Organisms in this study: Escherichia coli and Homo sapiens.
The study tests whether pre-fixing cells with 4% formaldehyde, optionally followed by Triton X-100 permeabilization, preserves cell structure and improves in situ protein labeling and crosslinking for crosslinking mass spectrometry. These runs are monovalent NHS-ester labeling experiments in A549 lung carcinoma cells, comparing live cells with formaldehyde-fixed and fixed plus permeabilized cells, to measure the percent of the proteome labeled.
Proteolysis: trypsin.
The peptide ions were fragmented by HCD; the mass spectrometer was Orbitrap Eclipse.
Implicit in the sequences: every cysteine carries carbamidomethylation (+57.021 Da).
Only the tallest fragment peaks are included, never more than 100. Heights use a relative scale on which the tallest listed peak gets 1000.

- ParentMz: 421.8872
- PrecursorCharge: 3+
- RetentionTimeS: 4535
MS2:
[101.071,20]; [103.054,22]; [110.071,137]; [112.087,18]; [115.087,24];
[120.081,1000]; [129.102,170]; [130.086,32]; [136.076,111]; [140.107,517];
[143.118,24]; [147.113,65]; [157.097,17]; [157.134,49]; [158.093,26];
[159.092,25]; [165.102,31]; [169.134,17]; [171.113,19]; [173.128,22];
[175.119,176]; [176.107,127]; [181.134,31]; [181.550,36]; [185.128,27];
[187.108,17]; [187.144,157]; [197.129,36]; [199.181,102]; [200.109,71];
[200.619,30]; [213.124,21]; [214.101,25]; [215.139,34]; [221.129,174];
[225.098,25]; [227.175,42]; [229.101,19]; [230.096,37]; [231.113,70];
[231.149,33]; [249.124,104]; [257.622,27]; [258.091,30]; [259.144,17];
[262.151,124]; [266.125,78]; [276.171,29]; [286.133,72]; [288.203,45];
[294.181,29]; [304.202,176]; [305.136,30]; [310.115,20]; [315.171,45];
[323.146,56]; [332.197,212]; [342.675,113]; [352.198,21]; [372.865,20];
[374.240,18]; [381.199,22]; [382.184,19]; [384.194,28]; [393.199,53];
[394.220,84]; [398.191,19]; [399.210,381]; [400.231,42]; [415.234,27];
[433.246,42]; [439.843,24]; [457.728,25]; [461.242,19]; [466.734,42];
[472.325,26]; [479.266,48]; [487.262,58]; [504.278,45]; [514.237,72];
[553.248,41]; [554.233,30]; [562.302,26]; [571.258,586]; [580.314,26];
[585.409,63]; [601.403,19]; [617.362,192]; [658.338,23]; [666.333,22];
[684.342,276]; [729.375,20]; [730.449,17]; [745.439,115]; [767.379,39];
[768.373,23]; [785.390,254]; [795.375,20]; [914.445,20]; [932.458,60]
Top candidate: FK[Propionyl]FTIGDHSR
Conf.: 90%
Elemental formula: C58H86N16O16
Intensity explained: 64%
Bonds covered: 9 of 9
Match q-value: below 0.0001
Protein: WD repeat-containing protein 1 (WDR1, O75083)
Protein positions: 181-190
Organism: Homo sapiens
Precursor neutral mass: 1262.640 Da
Peak assignments: 120.081 = immonium F, 571.258 = y5, 399.210 = y3, 684.342 = y6, 785.390 = y7, 332.197 = b2, 175.119 = y1, 304.202 = a2, 221.129 = internal-FT-CO, 187.144 = internal-TI-CO, 110.071 = immonium H, 262.151 = y2, 342.675 = y6^2+, 249.124 = internal-FT, 514.237 = y4, 286.133 = y5^2+, 200.109 = y3^2+, 231.113 = internal-FT-H2O, 932.458 = y8, 393.199 = y7^2+, 479.266 = b3, 315.171 = b2-NH3, 433.246 = internal-K[Propionyl]FT, 466.734 = y8^2+, 553.248 = y5-H2O, 767.379 = y7-H2O, 197.129 = internal-TI-H2O, 215.139 = internal-TI, 554.233 = y5-NH3, 384.194 = y7-H2O^2+, 415.234 = internal-K[Propionyl]FT-H2O, 257.622 = y4^2+, 562.302 = b4-H2O, 580.314 = b4, 158.093 = y1-NH3, 457.728 = y8-H2O^2+, 225.098 = internal-HS, 143.118 = internal-IG-CO, 666.333 = y6-H2O, 381.199 = y3-H2O, 310.115 = internal-GDH, 372.865 = y9^3+, 914.445 = y8-H2O, 171.113 = internal-IG, 382.184 = y3-NH3, 112.087 = immonium R-NH3